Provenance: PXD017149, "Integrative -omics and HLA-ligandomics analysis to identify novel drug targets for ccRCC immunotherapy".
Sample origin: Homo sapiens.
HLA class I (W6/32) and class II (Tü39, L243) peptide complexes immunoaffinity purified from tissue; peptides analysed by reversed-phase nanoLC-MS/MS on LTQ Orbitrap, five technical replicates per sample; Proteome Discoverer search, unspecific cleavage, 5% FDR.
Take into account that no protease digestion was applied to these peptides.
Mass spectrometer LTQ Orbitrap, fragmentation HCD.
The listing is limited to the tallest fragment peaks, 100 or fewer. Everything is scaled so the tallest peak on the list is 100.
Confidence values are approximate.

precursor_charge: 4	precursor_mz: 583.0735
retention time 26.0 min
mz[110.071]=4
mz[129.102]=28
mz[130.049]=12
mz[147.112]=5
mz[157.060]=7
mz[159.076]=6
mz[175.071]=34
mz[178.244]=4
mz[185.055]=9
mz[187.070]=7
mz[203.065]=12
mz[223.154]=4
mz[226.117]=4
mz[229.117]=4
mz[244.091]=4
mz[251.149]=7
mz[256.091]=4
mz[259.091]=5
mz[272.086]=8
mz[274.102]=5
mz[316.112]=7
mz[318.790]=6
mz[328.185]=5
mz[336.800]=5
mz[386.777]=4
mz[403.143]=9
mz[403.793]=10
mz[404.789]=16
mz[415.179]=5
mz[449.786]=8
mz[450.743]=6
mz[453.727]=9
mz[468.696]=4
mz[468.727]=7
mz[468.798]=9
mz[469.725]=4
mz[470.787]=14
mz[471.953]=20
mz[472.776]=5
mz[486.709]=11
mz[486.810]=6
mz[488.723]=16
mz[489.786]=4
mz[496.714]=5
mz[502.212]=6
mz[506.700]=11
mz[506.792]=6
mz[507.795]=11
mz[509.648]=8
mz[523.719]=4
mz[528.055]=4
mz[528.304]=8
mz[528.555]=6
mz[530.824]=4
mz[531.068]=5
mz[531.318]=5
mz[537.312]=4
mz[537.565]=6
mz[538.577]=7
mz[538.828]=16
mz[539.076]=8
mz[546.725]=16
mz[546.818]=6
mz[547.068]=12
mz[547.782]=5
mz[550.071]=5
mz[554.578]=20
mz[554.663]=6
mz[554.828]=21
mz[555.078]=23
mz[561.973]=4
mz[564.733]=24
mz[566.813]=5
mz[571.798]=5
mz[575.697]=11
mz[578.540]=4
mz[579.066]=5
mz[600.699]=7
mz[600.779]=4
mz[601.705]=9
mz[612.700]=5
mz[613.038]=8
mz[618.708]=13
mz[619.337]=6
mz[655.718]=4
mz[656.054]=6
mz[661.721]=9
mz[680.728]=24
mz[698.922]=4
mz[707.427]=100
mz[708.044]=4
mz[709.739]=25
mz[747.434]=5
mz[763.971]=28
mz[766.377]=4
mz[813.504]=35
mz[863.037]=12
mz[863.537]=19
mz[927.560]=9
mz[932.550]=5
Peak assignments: 707.43 y14++, 813.50 y16++, 175.07 a2, 129.10 y1-H2O, 763.97 y15++, 709.74 y21+++, 680.73 y20+++, 471.95 y14+++, 863.54 y17++ 13C, 618.71 y18+++, 203.07 b2, 863.04 y17++, 575.70 y17+++, 185.06 b2-H2O, 661.72 y19+++, 403.14 SGEE internal, 927.56 y18++, 272.09 b3-H2O, 509.65 y15+++, 316.11 GEE internal, 619.34 y7, 328.19 EVV internal, 932.55 y10, 274.10 SGE internal, 747.43 y8, 415.18 GEEV internal, 147.11 y1, 256.09 SGE-H2O internal, 530.82 y11++
Best hit: DSSGEEVVIPQKKGKKAAATSAK - 99%
Modified residues: none
Share of listed intensity explained: 46%
Bonds covered: 13 of 22
Protein match: Nucleolin (NCL, P19338)
Species: Homo sapiens
Measured neutral mass: 2328.265 Da